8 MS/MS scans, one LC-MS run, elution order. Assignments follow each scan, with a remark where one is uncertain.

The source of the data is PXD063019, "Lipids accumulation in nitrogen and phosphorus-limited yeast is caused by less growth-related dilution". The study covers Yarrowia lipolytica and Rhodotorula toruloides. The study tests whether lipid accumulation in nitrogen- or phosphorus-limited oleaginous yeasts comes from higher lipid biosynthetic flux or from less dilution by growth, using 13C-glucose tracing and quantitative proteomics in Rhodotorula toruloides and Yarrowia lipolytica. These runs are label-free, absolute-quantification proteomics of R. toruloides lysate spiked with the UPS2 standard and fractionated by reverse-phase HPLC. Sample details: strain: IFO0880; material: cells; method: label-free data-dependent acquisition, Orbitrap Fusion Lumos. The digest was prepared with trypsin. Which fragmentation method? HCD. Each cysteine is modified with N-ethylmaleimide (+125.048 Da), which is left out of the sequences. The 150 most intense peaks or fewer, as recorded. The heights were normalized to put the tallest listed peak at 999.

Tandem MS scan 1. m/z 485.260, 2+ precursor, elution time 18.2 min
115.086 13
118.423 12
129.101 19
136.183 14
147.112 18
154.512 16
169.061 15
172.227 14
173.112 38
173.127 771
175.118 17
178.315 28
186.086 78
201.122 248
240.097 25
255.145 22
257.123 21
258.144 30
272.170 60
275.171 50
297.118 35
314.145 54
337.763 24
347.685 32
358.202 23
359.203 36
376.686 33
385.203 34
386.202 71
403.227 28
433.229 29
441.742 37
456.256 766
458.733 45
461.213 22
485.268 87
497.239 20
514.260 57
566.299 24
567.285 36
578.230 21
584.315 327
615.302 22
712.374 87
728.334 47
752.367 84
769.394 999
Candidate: SLGQQPSPR (confidence 99%)
Identified fragments:
y1 +R	175.12
y2 +P	272.17
y3 +S	359.20
y4 +P	456.26
y5 +Q	584.32
y6 +Q	712.37
y7 +G	769.39
y7^2+	385.20
y8^2+ +L	441.74
b2 +SL	201.12
b3 +G	258.14
b4 +Q	386.20
b5 +Q	514.26
y2-NH3	255.15
y5-H2O	566.30
y5-NH3	567.29
y6-H2O^2+	347.69
y7-NH3	752.37
y7-NH3^2+	376.69
y8-NH3^2+	433.23
b5-NH3	497.24
a2	173.13
internal GQ	186.09
internal QQ	257.12
internal GQQ	314.15

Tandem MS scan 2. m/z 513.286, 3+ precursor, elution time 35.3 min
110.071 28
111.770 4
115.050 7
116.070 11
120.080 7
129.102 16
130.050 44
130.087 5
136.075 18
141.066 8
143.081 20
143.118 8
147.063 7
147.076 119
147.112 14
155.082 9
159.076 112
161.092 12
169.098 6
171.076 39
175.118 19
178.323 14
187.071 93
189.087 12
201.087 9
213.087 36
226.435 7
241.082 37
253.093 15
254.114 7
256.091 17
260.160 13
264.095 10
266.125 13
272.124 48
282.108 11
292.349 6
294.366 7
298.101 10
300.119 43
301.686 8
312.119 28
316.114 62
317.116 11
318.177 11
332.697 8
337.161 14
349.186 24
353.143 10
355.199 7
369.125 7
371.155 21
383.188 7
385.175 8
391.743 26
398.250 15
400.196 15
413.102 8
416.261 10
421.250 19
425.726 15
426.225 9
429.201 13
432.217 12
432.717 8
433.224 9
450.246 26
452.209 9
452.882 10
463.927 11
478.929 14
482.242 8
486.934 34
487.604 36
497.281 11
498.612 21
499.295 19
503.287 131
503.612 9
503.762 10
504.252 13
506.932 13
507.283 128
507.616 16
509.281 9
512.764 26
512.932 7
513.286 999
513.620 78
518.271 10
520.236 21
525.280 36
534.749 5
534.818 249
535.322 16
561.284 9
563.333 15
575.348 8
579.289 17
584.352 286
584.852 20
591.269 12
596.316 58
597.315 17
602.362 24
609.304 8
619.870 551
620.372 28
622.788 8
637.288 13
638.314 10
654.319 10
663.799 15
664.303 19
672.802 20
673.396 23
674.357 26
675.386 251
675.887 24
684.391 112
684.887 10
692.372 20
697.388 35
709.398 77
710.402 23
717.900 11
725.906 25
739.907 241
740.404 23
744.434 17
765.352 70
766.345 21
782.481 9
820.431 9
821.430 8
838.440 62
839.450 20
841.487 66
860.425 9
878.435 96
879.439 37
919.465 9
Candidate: STE[Dehydrated]AVARPAAVSQLR (confidence 70%) / ST[Dehydrated]EAVARPAAVSQLR (confidence 20%)
Identified fragments (first sequence):
y1 +R	175.12
y3 +QL	416.26
y4 +S	503.29
y5 +V	602.36
y5^2+	301.69
y6 +A	673.40
y7 +A	744.43
y8 +P	841.49
y8^2+	421.25
y9^2+ +R	499.30
y10^2+ +A	534.82
y11^2+ +V	584.35
y12^2+ +A	619.87
y13^2+ +E[Dehydrated]	675.39
y14^2+ +T	725.91
b2 +ST	189.09
b3 +E[Dehydrated]	300.12
b4 +A	371.16
b7^2+ +VAR	349.19
y3-H2O	398.25
y11-H2O^2+	575.35
b2-H2O	171.08
b3-H2O	282.11
b4-H2O	353.14
b5-H2O	452.21
b10-NH3	919.47
b11-H2O^2+	509.28
a2	161.09
a3	272.12
p-H2O^3+	507.28
p^3+	513.29
internal AA	143.08
internal PA	169.10
internal TE[Dehydrated]	213.09
p-H2O^3+ M+1	507.62
p^3+ M+1	513.62
y10^2+ M+1	535.32
y11^2+ M+1	584.85
y12^2+ M+1	620.37
y13^2+ M+1	675.89

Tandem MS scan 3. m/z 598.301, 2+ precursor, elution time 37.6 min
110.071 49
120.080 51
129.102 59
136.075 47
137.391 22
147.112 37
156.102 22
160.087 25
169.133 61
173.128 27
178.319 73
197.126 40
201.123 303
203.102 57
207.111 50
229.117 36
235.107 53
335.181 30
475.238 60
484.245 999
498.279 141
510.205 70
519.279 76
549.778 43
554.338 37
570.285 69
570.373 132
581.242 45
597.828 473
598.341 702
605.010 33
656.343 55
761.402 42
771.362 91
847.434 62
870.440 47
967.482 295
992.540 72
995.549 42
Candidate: DIPVDHPSTSK (confidence 99%)
Identified fragments:
y1 +K	147.11
y5	519.28
y6 +H	656.34
y7 +D	771.36
y8 +V	870.44
y9 +P	967.48
y9^2+	484.25
b2 +DI	229.12
y1-H2O	129.10
y9-H2O^2+	475.24
a2	201.12
imm H	110.07

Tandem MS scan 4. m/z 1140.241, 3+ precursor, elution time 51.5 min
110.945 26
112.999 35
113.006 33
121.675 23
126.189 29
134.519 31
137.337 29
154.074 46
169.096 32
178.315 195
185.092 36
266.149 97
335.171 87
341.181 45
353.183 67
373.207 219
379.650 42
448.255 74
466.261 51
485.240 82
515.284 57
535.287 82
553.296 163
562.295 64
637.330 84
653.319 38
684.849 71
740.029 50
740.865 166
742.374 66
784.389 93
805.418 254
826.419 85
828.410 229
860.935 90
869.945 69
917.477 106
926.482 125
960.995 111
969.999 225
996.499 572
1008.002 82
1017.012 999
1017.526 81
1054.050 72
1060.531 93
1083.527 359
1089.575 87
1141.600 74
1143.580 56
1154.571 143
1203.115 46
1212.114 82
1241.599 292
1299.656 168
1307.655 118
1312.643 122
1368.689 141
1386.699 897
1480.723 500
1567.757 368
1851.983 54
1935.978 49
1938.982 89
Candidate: DKPPAGAPAPPAASASPPASISPAASASPAPTDAAPEK (confidence 90%)
Identified fragments:
y3 +PEK	373.21
y5 +AA	515.28
y8 +PTD	828.41
y10 +PA	996.50
y11 +S	1083.53
y12 +A	1154.57
y13 +S	1241.60
y14 +A	1312.64
y16 +PA	1480.72
y16^2+	740.87
y17 +S	1567.76
y17^2+	784.39
y21	1935.98
y22^2+ +P	1017.01
y23^2+ +S	1060.53
y29^2+	1307.66
b3 +DKP	341.18
b7	637.33
b9 +PA	805.42
b15	1299.66
b16 +S	1386.70
b17^2+ +P	742.37
b19^2+ +PA	826.42
b20^2+ +S	869.95
b21 +I	1851.98
b21^2+	926.48
b22 +S	1938.98
b22^2+	970.00
b24^2+ +PA	1054.05
b25^2+ +A	1089.58
b28^2+ +SAS	1212.11
y22-H2O^2+	1008.00
b13-H2O^2+	562.30
b16-H2O	1368.69
b16-H2O^2+	684.85
b20-H2O^2+	860.94
b21-H2O^2+	917.48
b22-H2O^2+	961.00
b28-H2O^2+	1203.12
internal PA	169.10
internal SP	185.09
internal PPA	266.15
internal ASPP	353.18
internal PPASIS	553.30

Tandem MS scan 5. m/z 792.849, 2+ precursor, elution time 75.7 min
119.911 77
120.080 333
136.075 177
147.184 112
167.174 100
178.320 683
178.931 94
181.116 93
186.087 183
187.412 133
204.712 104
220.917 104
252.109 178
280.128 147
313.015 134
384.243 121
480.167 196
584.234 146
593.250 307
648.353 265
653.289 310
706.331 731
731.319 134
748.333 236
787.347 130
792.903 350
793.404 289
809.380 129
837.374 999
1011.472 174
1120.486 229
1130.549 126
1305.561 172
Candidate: NHCILMPDANANF (confidence 99%)
Identified fragments:
y2 +NF	280.13
y7	748.33
b2 +NH	252.11
b3 +C	480.17
b4 +I	593.25
b5 +L	706.33
b6 +M	837.37
b9 +PDA	1120.49
b11 +NA	1305.56
b11^2+	653.29
a6	809.38
internal AN	186.09
imm F	120.08

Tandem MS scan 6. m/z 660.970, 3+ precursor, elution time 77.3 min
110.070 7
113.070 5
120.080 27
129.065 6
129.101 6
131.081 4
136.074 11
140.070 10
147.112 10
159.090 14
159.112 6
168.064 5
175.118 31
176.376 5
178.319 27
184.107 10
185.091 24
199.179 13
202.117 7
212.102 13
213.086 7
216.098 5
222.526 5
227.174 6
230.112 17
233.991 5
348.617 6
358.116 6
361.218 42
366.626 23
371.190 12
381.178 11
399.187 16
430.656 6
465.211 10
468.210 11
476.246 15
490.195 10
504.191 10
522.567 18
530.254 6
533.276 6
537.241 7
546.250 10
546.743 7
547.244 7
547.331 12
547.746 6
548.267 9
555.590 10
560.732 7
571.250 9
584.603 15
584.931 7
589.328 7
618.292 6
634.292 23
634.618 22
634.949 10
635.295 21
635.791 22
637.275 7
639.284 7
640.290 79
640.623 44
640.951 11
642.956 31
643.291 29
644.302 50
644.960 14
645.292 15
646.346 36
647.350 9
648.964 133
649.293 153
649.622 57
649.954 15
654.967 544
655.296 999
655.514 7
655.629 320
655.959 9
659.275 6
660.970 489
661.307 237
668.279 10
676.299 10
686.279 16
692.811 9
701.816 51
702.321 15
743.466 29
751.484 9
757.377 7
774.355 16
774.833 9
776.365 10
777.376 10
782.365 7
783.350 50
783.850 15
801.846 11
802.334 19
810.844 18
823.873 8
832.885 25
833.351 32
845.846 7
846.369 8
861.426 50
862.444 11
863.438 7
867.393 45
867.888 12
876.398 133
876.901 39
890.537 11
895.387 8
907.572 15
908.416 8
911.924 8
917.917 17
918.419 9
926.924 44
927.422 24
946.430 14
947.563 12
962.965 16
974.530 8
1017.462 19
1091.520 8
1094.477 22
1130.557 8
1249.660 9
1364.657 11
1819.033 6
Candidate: QTSVYDQFLSQGLDSVR + a calcium ion in place of two protons (+37.947 Da) (site open) (confidence 90%)
Identified fragments:
y1 +R	175.12
y3 +SV	361.22
y4 +D	476.25
y5 +L	589.33
y6 +G	646.35
y8 +SQ	861.43
y9 +L	974.53
y11 +QF	1249.66
y12^2+ +D[Cation:Ca]	701.82
y13^2+ +Y	783.35
y14^2+ +V	832.89
y14^3+	555.59
y15^2+ +S	876.40
y15^3+	584.60
y16^2+ +T	926.92
b2 +QT	230.11
y7-NH3	757.38
y12-H2O^2+	692.81
y13-H2O^2+	774.36
y13-NH3^2+	774.83
y14-H2O^2+	823.87
y15-H2O^2+	867.39
y16-H2O^2+	917.92
b2-H2O	212.10
b2-NH3	213.09
b4-NH3	399.19
a2	202.12
p-H2O^3+	654.97
p-NH3^3+	655.30
p^3+	660.97
internal SQ	216.10
imm F	120.08
imm Y	136.07
y6 M+1	647.35
p-NH3^3+ M+1	655.63
p-NH3^3+ M+2	655.96
p^3+ M+1	661.31
y12^2+ M+1	702.32
y13^2+ M+1	783.85
y15-H2O^2+ M+1	867.89
y15^2+ M+1	876.90
y16-H2O^2+ M+1	918.42
y16^2+ M+1	927.42

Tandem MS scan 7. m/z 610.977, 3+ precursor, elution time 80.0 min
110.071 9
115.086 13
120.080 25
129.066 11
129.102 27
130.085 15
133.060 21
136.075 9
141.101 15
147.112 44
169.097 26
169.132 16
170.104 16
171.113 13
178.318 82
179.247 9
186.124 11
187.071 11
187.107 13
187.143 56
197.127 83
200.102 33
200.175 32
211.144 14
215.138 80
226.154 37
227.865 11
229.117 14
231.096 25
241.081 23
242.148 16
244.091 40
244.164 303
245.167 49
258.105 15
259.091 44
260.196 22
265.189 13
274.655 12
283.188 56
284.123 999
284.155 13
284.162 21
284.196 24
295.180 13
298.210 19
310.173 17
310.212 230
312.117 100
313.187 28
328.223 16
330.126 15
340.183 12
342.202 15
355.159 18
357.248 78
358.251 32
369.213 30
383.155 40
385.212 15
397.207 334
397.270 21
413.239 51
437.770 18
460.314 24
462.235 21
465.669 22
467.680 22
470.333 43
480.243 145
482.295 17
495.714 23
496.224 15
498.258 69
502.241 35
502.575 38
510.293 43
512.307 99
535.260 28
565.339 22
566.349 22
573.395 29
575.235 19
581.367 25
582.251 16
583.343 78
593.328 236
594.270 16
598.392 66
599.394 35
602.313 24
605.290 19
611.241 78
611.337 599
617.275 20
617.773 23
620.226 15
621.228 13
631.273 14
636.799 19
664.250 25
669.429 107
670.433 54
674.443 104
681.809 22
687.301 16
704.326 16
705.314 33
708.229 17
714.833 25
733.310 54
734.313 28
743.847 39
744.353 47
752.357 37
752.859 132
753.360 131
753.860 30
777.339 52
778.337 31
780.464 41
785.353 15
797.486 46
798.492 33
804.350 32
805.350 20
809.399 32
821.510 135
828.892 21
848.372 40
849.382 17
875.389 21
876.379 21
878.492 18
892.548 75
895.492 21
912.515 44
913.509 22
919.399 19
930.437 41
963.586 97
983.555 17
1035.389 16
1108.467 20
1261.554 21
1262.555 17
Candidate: LTLPADLAADQAQILPK plus an iron(III) ion in place of three protons (+52.911 Da), site not determined (confidence 90%)
Identified fragments:
y1 +K	147.11
y2 +P	244.16
y3 +L	357.25
y4 +I	470.33
y5 +Q	598.39
y6 +A	669.43
y7 +Q	797.49
y8 +D	912.52
y9 +A	983.56
y14^2+	752.36
b2 +LT	215.14
b3 +L	328.22
b6 +PAD[Cation:Fe]	664.25
b7 +L	777.34
b8 +A	848.37
b9 +A	919.40
y1-H2O	129.10
y1-NH3	130.09
y2-H2O	226.15
y5-NH3	581.37
y7-NH3	780.46
y8-NH3	895.49
y14-NH3^2+	743.85
b2-H2O	197.13
b3-H2O	310.21
a2	187.14
internal AQI	313.19
y2 M+1	245.17
y3 M+1	358.25
y5 M+1	599.39
y6 M+1	670.43
y14-NH3^2+ M+1	744.35
b7 M+1	778.34
y7 M+1	798.49
b8 M+1	849.38

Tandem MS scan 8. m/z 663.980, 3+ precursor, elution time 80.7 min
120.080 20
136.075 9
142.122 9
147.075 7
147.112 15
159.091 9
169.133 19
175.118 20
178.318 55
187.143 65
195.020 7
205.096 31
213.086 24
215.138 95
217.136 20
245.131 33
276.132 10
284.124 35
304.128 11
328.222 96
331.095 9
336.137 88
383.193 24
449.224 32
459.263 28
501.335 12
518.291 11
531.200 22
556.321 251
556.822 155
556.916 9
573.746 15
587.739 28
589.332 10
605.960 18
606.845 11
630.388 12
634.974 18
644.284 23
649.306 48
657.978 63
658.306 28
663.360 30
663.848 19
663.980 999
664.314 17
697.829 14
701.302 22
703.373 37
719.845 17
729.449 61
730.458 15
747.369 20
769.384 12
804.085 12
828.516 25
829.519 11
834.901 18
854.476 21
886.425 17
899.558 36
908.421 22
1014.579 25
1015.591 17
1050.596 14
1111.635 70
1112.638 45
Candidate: SSFMVTPGSELINATIER, carrying a calcium ion in place of two protons (+37.947 Da) at an undetermined site (confidence 40%)
Identified fragments:
y1 +R	175.12
y4 +TIE	518.29
y5 +A	589.33
y6 +N	703.37
y13^2+	719.85
y14^2+ +V	769.38
y15^2+ +M	834.90
y16^2+ +F	908.42
y16^3+	605.96
y17^3+ +S	634.97
b3-H2O	304.13
a2	147.08
p-H2O^3+	657.98
p^3+	663.98
imm F	120.08
p-H2O^3+ M+1	658.31
p^3+ M+1	664.31